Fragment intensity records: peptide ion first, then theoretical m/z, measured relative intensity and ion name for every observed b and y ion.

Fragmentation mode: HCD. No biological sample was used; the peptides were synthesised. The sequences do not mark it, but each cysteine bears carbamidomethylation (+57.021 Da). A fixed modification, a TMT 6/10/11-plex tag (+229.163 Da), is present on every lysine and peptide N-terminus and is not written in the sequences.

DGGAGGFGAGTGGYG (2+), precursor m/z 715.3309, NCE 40
239.10[28.0][y2] 296.12[2.0][y3] 345.20[23.0][b1] 353.15[2.0][y4] 402.22[6.0][b2] 459.24[13.0][b3] 530.28[20.0][b4] 587.30[27.0][b5] 644.32[100.0][b6] 791.39[35.0][b7]
848.41[62.0][b8] 919.45[18.0][b9] 976.47[12.0][b10] 1077.52[2.0][b11] 1134.54[4.0][b12] 1191.56[3.0][b13]

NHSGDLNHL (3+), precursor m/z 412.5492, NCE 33
132.10[8.0][y1] 241.14[49.0][b2++] 269.16[27.0][y2] 284.66[17.0][b3++] 344.21[62.0][b1] 370.68[100.0][b5++] 427.22[22.0][b6++] 481.27[33.0][b2] 484.24[38.0][b7++] 552.77[6.0][b8++]
668.34[16.0][y6] 740.35[19.0][b5] 755.37[6.0][y7] 967.48[6.0][b7]

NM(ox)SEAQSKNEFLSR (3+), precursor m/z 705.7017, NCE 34
175.12[100.0][y1] 262.15[21.0][y2] 344.21[48.0][b1] 375.24[12.0][y3] 491.25[8.0][b2] 522.30[36.0][y4] 561.83[12.0][y7++] 578.28[4.0][b3] 605.34[10.0][y8++] 651.35[6.0][y5]
669.37[9.0][y9++] 675.86[7.0][b8++] 704.89[27.0][y10++] 707.32[11.0][b4] 765.39[25.0][y6] 769.41[17.0][y11++] 778.36[4.0][b5] 797.40[13.0][b10++] 812.93[13.0][y12++] 870.93[4.0][b11++]
927.48[3.0][b12++] 970.99[5.0][b13++]

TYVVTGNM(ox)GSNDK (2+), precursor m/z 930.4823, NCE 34
331.22[38.0][b1] 376.28[100.0][y1] 491.30[11.0][y2] 494.28[59.0][b2] 584.78[2.0][y9++] 593.35[90.0][b3] 605.35[9.0][y3] 692.42[63.0][b4] 749.40[23.0][y5] 793.47[27.0][b5]
850.49[10.0][b6] 896.43[3.0][y6] 964.53[13.0][b7] 1010.48[4.0][y7] 1067.50[9.0][y8] 1111.57[3.0][b8] 1168.55[13.0][y9] 1267.61[9.0][y10] 1366.68[3.0][y11] 1484.69[5.0][b12]

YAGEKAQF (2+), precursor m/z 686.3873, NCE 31
393.23[47.0][b1] 464.27[32.0][b2] 504.30[26.0][b5++] 521.29[8.0][b3] 539.82[41.0][b6++] 603.85[100.0][b7++] 650.33[30.0][b4] 722.44[34.0][y4] 851.48[15.0][y5] 908.50[39.0][y6]
979.54[67.0][y7] 1007.59[5.0][b5] 1078.63[4.0][b6]

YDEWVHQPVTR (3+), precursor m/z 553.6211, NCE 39
175.12[26.0][y1] 236.65[1.0][y4++] 276.17[7.0][y2] 369.21[9.0][y6++] 375.24[5.0][y3] 393.23[8.0][b1] 472.29[100.0][y4] 508.26[45.0][b2] 530.26[4.0][b6++] 594.29[4.0][b7++]
600.35[30.0][y5] 637.30[80.0][b3] 737.41[30.0][y6] 823.38[54.0][b4] 836.47[5.0][y7] 922.45[31.0][b5] 1059.51[1.0][b6]

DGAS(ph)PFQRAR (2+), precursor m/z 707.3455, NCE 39
175.12[40.0][y1] 246.16[23.0][y2] 345.20[100.0][b1] 387.72[15.0][y6++] 402.22[29.0][b2] 473.26[43.0][b3] 530.32[5.0][y4] 584.77[2.0][b8++] 774.44[35.0][y6]

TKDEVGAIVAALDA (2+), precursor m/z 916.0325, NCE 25
205.08[1.0][y2] 318.17[2.0][y3] 389.20[1.0][y4] 460.24[2.0][y5] 559.31[2.0][y6] 580.34[5.0][b7++] 636.88[21.0][b8++] 672.39[2.0][y7] 686.42[35.0][b9++] 721.93[57.0][b10++]
757.45[100.0][b11++] 803.50[3.0][b3] 814.00[37.0][b12++] 871.51[63.0][b13++] 1031.61[2.0][b5] 1159.67[1.0][b7] 1272.76[4.0][b8] 1371.82[4.0][b9] 1442.86[2.0][b10]

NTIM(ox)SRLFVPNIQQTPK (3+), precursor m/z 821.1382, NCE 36
237.17[7.0][y2++] 344.21[14.0][b1] 376.28[41.9][y1] 445.26[11.6][b2] 473.33[100.0][y2] 474.76[4.7][b6++] 558.34[9.3][b3] 574.38[25.6][y3] 577.84[9.3][y8++] 604.84[7.0][b8++]
654.37[9.3][b9++] 702.43[18.6][y4] 702.90[4.7][b10++] 705.38[4.7][b4] 757.45[4.7][y11++] 759.92[9.3][b11++] 792.41[4.7][b5] 816.46[16.3][b12++] 830.49[18.6][y5] 835.50[11.6][y12++]
879.02[7.0][y13++] 880.49[7.0][b13++] 943.58[7.0][y6] 944.52[7.0][b14++] 995.04[4.7][b15++] 1043.57[2.3][b16++] 1057.62[4.7][y7] 1154.67[39.5][y8] 1307.73[7.0][b9]

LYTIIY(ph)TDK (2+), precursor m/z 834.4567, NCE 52
343.25[100.0][b1] 376.28[35.0][y1] 491.30[6.0][y2] 506.32[51.0][b2] 592.35[3.0][y3] 607.37[31.0][b3] 720.45[6.0][b4] 833.53[1.0][b5]